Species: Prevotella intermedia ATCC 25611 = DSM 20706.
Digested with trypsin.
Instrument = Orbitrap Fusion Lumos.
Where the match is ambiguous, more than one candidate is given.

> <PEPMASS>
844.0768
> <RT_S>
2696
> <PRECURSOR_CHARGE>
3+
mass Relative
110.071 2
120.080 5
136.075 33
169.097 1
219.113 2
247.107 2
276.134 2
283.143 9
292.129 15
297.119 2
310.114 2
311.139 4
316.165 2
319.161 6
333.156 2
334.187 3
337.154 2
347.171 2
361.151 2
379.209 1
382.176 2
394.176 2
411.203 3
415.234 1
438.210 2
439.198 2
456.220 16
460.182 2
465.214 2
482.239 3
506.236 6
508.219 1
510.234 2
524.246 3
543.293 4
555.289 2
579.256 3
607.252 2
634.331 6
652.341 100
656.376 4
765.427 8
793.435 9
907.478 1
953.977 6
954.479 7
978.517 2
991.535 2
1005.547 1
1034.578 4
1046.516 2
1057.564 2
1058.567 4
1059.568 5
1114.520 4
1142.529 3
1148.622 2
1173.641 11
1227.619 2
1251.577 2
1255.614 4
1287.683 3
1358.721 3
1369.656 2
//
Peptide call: GAYFANPAFVQIHPTC[Trioxidation]IPVHGDK
P(correct): 85%
Next best: n/a
Modified residues: trioxidation on C16
Calculated monoisotopic mass: 2529.2111 Da
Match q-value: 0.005
From protein: succinate dehydrogenase (sdhA, A0A0S3UKA6)
Taxon: Prevotella intermedia
Measured neutral mass: 2529.209 Da
Stretches of unproven order: G1-Y3, P7-I12, P14-C16, G21-K23
What each peak is:
- immonium H, 110.071
- immonium F, 120.080
- immonium Y, 136.075
- internal PA, 169.097
- internal FA, 219.113
- internal YF-CO, 283.143
- b(3), 292.129
- internal HGD, 310.114
- internal YF, 311.139
- internal PAF, 316.165
- y(3), 319.161
- internal FAN, 333.156
- internal PVH, 334.187
- internal QIH, 379.209
- internal AYF, 382.176
- a(4), 411.203
- internal PAFV, 415.234
- y(4)-H2O, 438.210
- b(4), 439.198
- y(4), 456.220
- a(5), 482.239
- internal PVHGD, 506.236
- b(5), 510.234
- internal PAFVQ, 543.293
- y(5), 555.289
- b(6)-NH3, 607.252
- y(6)-H2O, 634.331
- y(6), 652.341
- internal PAFVQI, 656.376
- y(7), 765.427
- y(17)^2, 953.977
- y(17)^2+i, 954.479
- y(19)^2, 1046.516
- y(10), 1114.520
- y(11), 1251.577